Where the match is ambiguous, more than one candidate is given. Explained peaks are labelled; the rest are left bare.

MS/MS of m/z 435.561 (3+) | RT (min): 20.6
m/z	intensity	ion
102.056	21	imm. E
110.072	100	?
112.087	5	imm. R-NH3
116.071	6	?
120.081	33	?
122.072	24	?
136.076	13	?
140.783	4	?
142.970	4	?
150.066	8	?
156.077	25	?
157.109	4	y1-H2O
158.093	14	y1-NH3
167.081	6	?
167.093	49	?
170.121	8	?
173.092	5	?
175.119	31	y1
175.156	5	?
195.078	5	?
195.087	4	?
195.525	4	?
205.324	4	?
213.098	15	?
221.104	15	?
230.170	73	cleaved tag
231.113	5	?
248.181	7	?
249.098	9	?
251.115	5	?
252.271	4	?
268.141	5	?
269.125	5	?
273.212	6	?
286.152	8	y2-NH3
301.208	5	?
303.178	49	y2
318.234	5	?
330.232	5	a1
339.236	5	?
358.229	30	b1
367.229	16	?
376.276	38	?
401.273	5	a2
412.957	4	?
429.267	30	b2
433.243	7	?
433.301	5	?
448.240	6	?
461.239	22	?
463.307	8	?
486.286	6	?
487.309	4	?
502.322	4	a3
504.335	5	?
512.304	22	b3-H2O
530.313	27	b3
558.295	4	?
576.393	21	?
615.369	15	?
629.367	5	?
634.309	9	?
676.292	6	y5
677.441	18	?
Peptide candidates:
1. [+229.1629]-QATVEEDQR (confident, 98%)
PTMs: a TMT 6/10/11-plex tag on the N-terminus
Molecular formula: C50[13C]4H90N15[15N]O21
Calculated mass: 1303.6571 Da
Explained intensity: 36%
Source protein: Titin (Ttn, A2ASS6)
Residues: 33770-33778
Order not shown by the fragments: E5-D7

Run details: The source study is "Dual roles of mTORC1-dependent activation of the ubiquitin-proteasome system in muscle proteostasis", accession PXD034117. Material from Mus musculus was analysed. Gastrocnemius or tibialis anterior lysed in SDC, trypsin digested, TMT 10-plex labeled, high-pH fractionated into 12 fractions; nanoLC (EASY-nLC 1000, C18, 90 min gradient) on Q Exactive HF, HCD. Conditions of this sample: material: skeletal muscle. Enzyme used for proteolysis: trypsin. Analysis was carried out on Q Exactive HF.